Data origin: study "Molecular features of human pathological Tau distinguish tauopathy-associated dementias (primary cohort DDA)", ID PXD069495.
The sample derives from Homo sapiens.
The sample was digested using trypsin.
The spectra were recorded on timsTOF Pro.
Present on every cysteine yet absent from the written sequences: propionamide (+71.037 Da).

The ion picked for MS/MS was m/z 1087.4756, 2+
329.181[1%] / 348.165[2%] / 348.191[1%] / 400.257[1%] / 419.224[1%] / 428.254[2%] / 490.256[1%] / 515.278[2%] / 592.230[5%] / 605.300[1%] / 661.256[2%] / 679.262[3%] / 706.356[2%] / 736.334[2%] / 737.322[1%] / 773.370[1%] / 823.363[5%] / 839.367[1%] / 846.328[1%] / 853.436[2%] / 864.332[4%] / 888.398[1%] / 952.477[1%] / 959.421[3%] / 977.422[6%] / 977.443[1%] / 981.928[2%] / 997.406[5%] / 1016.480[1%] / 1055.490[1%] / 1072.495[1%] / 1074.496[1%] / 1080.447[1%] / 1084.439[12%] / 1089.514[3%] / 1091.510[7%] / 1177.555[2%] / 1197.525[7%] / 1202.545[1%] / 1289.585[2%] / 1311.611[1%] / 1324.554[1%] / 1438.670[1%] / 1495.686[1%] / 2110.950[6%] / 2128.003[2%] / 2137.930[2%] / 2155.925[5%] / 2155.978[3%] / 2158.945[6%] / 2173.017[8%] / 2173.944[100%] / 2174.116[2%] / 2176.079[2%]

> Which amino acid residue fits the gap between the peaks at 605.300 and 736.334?
gap=131.034; residue=methionine (M); residue mass=131.040

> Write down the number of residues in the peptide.
19 residues long.

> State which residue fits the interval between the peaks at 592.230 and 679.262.
They sit 87.032 apart, and that matches serine (S) (residue mass 87.032).

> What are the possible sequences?
M[+15.9949]TVDESGQLISCSMDDTVR
Match probability: 0.99

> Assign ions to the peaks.
348.165 b(3), 490.256 y(4), 592.230 b(5), 605.300 y(5), 661.256 b(6)-H2O, 679.262 b(6), 736.334 y(6), 823.363 y(7), 846.328 b(8)-H2O, 864.332 b(8), 959.421 b(9)-H2O, 977.422 b(9), 997.406 y(8), 1072.495 b(10)-H2O, 1084.439 y(9), 1177.555 b(11), 1197.525 y(10), 1438.670 y(12), 1495.686 y(13), 2173.944 p